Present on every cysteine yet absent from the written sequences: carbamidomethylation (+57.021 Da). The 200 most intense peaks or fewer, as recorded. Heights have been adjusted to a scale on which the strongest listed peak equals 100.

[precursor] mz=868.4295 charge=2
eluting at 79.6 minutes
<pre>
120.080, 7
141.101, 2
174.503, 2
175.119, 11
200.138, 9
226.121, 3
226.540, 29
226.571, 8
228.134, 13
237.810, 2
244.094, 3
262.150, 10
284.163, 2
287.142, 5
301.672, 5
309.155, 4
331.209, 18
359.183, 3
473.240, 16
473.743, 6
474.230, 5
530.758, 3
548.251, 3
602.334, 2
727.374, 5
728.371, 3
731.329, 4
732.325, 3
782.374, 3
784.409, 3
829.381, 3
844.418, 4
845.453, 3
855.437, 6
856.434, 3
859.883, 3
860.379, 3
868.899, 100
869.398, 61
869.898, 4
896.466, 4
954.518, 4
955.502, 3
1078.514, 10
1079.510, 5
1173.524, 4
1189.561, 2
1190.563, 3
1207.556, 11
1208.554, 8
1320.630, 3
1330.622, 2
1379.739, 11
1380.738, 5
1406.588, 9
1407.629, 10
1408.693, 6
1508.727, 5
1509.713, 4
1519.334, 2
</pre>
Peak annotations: 120.080 imm(F), 175.119 y1, 200.138 a2, 228.134 b2, 262.150 y2, 474.230 y4, 530.758 y9-H2O^2, 731.329 y6, 844.418 y7, 1078.514 y9, 1079.510 y9 iso1, 1207.556 y10, 1208.554 y10 iso1, 1320.630 y11, 1508.727 y13
Candidate sequences:
1) NLTSIESFIEQPDSR (firm, 99%)
Modifications: none
Elemental formula: C74H118N20O28
Monoisotopic mass: 1734.8424 Da
Error: +1.2 ppm
Explained intensity: 22%
Cleavages seen: 9 of 14
Observed mass: 1734.844 Da

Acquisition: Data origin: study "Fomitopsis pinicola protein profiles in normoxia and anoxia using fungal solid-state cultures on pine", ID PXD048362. Organism(s): Fomitopsis pinicola. For digestion, trypsin was used. Data were collected on Orbitrap Exploris 480.